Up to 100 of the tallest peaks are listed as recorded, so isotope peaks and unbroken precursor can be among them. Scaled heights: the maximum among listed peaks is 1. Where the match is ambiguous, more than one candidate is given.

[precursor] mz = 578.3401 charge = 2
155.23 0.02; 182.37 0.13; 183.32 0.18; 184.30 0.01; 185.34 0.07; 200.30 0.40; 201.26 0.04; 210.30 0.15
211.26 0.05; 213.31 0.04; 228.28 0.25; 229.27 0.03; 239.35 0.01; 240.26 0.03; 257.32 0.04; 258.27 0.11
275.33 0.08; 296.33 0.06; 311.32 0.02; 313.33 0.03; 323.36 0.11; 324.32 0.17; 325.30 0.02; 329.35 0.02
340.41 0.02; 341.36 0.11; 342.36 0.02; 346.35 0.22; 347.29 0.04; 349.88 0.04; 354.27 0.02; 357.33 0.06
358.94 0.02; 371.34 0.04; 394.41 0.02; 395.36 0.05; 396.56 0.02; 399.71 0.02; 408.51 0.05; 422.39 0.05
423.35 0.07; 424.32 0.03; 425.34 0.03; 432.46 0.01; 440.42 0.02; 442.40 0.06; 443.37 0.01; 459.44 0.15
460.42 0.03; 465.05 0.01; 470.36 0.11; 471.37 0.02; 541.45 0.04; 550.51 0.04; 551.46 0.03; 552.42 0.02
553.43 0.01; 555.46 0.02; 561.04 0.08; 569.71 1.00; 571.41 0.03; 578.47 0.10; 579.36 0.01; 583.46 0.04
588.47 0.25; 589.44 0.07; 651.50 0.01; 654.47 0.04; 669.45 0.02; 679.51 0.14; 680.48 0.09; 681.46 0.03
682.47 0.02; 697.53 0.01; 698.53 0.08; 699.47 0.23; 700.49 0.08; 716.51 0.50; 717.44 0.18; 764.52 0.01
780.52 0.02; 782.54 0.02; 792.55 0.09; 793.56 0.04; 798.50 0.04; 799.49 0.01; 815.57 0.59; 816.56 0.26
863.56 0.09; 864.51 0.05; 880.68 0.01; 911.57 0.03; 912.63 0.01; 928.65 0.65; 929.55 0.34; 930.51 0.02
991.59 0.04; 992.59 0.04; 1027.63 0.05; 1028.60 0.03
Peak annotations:
y2 275.33
y3 346.35
y4 459.44
y5 588.47
y6 716.51
y7 815.57
y8 928.65
b2 228.28
b3 341.36
b4 440.42
b6 697.53
y2-H2O 257.32
y2-NH3 258.27
y4-NH3 442.40
y5-NH3 571.41
y6-H2O 698.53
y6-NH3 699.47
b2-H2O 210.30
b3-H2O 323.36
b3-NH3 324.32
b4-H2O 422.39
b4-NH3 423.35
b5-H2O 550.51
b6-H2O 679.51
b7-H2O 792.55
b8-H2O 863.56
b9-H2O 991.59
a2 200.30
a3 313.33
prec-H2O++ 569.71
y4-NH3 iso1 443.37
y4 iso1 460.42
y5 iso1 589.44
y6-NH3 iso1 700.49
y6 iso1 717.44
y7 iso1 816.56
y8 iso1 929.55
ID: QVIVQEIAQK (almost certain)
Mass error: -0.2 ppm
Matched intensity: 74%
Bonds covered: 7 of 9
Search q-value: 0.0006
Observed mass: 1154.666 Da

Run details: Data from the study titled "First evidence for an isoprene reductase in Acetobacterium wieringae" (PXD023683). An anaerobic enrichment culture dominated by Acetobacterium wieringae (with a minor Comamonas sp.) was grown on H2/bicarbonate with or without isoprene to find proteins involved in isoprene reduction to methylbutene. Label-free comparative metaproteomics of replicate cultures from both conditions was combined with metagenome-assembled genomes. Sample conditions: organism: enrichment culture (Acetobacterium wieringae and Comamonas sp.); material: cells; medium: H2/bicarbonate minimal medium; treatment: isoprene; time: 10 days. Enzymatic digestion was performed using trypsin. Measured on Orbitrap Fusion Lumos (HCD). Fragment tolerance: 0.5 m/z.